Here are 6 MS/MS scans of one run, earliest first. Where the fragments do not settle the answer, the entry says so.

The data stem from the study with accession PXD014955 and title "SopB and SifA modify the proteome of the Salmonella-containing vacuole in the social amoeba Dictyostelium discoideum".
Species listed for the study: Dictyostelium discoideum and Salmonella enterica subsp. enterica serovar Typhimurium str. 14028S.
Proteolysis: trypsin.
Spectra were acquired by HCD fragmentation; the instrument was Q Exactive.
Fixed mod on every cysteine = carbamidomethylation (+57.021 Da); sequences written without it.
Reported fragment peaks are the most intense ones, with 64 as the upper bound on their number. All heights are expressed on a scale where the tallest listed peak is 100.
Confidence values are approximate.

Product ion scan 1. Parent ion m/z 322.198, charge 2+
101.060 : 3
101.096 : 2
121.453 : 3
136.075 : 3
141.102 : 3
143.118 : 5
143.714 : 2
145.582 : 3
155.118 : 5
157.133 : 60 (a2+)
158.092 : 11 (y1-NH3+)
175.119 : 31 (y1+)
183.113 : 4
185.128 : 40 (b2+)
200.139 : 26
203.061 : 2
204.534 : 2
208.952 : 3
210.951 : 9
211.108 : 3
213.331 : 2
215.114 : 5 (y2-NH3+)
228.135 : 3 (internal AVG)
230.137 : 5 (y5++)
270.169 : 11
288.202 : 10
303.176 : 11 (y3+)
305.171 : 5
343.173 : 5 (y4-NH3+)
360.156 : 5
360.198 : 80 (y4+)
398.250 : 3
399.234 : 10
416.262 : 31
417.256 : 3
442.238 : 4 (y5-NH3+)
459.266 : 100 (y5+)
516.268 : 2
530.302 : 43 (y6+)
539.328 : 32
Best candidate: LAVGAGR (fairly high)
Chemical formula: C27H50N10O8 | Observed mass: 642.381 Da

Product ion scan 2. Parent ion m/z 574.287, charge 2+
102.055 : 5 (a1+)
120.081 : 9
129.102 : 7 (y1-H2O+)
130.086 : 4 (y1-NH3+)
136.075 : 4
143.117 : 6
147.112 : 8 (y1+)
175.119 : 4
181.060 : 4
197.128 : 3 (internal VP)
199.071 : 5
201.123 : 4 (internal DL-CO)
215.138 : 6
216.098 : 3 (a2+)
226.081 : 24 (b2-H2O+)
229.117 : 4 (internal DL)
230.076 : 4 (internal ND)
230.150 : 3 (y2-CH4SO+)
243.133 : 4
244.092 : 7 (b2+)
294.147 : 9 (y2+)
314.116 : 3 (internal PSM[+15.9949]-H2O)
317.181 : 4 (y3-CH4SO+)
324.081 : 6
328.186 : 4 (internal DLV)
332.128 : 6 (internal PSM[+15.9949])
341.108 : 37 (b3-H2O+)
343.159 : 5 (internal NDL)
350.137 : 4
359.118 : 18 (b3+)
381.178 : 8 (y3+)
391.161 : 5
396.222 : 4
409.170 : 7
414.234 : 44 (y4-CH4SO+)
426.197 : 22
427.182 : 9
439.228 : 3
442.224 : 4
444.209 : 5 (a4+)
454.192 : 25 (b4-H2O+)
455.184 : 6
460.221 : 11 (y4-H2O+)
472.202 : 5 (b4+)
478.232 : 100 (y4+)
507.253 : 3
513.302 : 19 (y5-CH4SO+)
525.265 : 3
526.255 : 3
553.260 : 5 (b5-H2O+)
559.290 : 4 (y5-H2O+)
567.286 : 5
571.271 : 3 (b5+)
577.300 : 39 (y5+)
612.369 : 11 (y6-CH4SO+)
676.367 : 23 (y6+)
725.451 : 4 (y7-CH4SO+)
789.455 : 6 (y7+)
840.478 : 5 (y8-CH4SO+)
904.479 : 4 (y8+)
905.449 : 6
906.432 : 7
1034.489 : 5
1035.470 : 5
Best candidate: ENDLVVPSM[+15.9949]K (high)
Chemical formula: C48H82N12O18S | Observed mass: 1146.559 Da

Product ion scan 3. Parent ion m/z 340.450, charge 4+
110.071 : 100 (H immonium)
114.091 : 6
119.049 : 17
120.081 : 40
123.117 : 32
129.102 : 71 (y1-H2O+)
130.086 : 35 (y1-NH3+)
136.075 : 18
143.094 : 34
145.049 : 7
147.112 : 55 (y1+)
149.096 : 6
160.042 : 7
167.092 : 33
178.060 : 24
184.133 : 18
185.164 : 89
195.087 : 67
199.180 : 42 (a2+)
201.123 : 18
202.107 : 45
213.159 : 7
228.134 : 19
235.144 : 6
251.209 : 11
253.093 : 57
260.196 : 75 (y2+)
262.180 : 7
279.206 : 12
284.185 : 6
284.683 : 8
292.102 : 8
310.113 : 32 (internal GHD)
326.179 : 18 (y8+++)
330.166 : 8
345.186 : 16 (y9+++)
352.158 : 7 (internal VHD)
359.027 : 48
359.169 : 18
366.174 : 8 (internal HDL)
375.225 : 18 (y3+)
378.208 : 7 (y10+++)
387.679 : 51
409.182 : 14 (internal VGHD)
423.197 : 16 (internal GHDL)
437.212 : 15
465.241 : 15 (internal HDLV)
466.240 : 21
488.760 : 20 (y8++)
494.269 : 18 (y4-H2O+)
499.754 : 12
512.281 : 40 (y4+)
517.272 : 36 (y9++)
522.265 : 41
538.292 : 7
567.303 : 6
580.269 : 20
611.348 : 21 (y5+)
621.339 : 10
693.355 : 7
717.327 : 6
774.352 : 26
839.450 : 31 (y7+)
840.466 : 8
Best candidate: ILVGHDLVHDLK (high)
Chemical formula: C62H103N17O17 | Observed mass: 1357.771 Da

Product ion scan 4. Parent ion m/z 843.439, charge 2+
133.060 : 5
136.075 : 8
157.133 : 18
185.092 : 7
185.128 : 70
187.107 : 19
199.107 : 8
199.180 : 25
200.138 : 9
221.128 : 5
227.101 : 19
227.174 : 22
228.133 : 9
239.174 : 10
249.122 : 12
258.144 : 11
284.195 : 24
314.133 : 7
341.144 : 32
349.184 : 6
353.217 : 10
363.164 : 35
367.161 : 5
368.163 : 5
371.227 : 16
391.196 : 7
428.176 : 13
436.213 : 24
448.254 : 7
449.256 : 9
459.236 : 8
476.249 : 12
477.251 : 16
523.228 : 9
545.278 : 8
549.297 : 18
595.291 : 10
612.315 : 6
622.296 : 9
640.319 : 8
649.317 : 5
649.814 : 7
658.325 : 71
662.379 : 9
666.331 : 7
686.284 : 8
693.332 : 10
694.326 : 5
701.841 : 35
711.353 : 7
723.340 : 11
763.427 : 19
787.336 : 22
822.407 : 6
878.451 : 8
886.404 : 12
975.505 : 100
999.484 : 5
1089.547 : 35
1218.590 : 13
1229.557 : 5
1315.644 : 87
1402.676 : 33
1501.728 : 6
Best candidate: no peptide assigned
Observed mass: 1684.863 Da

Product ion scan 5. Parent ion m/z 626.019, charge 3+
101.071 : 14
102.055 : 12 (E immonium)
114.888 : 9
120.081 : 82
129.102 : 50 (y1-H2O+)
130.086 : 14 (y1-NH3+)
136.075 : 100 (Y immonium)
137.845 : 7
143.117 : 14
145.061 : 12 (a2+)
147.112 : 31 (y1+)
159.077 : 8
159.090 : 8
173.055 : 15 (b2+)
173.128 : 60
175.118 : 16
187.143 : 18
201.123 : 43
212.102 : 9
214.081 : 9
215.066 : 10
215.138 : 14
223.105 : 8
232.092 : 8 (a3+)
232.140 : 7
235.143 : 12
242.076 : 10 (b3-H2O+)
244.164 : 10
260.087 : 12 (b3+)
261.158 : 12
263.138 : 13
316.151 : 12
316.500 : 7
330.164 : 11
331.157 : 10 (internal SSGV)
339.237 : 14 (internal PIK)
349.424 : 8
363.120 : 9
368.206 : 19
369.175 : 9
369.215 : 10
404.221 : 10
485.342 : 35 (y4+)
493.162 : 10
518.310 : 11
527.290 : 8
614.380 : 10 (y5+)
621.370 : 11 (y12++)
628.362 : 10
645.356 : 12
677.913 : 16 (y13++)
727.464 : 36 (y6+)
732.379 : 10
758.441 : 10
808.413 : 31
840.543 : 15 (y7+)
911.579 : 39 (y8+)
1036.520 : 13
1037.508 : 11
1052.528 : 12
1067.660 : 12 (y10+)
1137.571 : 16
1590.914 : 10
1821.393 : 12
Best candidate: DGSYVLSSGVAIIEPIKK (high)
Chemical formula: C85H142N20O27 | Observed mass: 1875.035 Da

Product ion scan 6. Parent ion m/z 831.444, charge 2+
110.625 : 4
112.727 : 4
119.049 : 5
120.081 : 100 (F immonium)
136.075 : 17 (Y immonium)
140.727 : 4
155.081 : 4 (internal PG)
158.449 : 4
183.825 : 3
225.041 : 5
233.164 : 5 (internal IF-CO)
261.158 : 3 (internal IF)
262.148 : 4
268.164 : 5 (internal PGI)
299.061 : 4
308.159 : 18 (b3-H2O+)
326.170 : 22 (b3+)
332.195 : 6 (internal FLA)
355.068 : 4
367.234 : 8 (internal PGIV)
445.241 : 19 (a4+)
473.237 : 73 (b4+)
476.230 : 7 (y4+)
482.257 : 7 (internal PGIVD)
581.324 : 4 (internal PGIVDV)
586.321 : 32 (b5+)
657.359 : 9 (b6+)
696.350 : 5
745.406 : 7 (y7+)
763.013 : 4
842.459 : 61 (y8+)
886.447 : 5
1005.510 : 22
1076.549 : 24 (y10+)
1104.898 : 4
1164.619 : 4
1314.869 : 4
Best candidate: [-17.0265]-QTIFLAYPGIVDVDK (fairly high)
Chemical formula: C79H120N16O23 | Observed mass: 1660.873 Da